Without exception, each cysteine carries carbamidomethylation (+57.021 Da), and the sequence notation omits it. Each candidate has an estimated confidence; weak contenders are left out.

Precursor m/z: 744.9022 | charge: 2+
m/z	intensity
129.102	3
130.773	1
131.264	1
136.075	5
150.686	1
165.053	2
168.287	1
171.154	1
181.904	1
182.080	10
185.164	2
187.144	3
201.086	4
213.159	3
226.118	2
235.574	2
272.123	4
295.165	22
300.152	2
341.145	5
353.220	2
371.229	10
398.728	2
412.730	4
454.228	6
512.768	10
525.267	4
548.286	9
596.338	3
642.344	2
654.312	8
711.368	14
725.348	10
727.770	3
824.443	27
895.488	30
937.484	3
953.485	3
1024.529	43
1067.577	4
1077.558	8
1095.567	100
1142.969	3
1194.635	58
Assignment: KLEPQDIAEAVLY
Match confidence: very strong
Other possibilities: none in contention
PTMs: none
Chemical formula: C68H109N15O22
Calculated mass: 1487.7872 Da
Measured neutral mass: 1487.790 Da
Matched peaks:
129.102	3	?
130.773	1	?
131.264	1	?
136.075	5	imm(Y)
150.686	1	?
165.053	2	?
168.287	1	?
171.154	1	?
181.904	1	?
182.080	10	y1
185.164	2	VL-CO internal
187.144	3	?
201.086	4	AE internal
213.159	3	VL internal
226.118	2	PQ internal
235.574	2	?
272.123	4	AEA internal
295.165	22	y2
300.152	2	?
341.145	5	PQD internal
353.220	2	b3-H2O
371.229	10	b3
398.728	2	?
412.730	4	b7^2+
454.228	6	PQDI internal
512.768	10	b9^2+
525.267	4	PQDIA internal
548.286	9	b10^2+
596.338	3	b5
642.344	2	?
654.312	8	PQDIAE internal
711.368	14	b6
725.348	10	?
727.770	3	?
824.443	27	b7
895.488	30	b8
937.484	3	?
953.485	3	?
1024.529	43	b9
1067.577	4	a10
1077.558	8	b10-H2O
1095.567	100	b10
1142.969	3	?
1194.635	58	b11

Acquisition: organism=Staphylococcus aureus. Digest: trypsin. Instrument = Orbitrap Fusion Lumos.